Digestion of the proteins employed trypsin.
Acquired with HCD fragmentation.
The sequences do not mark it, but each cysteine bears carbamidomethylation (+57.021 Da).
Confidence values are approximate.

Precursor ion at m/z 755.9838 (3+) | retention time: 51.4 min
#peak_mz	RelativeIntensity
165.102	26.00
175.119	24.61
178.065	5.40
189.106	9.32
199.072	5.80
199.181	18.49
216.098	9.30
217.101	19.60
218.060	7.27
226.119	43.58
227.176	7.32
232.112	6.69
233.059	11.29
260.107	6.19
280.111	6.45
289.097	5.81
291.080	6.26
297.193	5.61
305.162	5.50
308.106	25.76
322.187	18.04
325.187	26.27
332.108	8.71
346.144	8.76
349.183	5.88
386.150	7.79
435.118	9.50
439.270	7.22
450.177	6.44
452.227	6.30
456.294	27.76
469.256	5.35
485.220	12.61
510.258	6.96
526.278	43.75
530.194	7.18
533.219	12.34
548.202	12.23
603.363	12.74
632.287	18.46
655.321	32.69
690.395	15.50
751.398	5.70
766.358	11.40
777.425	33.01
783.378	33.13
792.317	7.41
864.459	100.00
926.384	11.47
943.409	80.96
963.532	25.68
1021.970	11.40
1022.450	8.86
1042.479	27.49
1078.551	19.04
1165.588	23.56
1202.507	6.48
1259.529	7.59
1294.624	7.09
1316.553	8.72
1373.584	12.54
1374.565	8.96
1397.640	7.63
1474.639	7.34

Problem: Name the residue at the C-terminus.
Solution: Arginine (R)

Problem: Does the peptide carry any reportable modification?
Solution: Negative.

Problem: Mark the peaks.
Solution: 943.41 (y7+), 526.28 (y4+), 226.12 (internal-PQ), 783.38 (y6+), 655.32 (y5+), 1042.48 (y8+), 325.19 (internal-PQV), 308.11 (b2+), 175.12 (y1+), 632.29 (b5+), 322.19 (y2+), 485.22 (internal-CPQV), 1373.58 (y12+), 533.22 (b4+), 926.38 (y7-NH3+), 766.36 (y6-NH3+), 216.10 (internal-TGG), 1316.55 (y11+), 386.15 (internal-CPQ), 1259.53 (y10+), 792.32 (b6+), 218.06 (internal-GC), 232.11 (internal-VC-CO), 1202.51 (y9+), 280.11 (a2+), 452.23 (y3-NH3+), 260.11 (internal-VC), 289.10 (internal-CQ), 305.16 (y2-NH3+), 469.26 (y3+)

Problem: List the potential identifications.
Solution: FCPQVCTGGGCVCQEGFFR [99%]

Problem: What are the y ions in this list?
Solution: y1, y2, y3, y4, y5, y6, y7, y8, y9, y10, y11 and y12.

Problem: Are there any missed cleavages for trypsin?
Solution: Zero.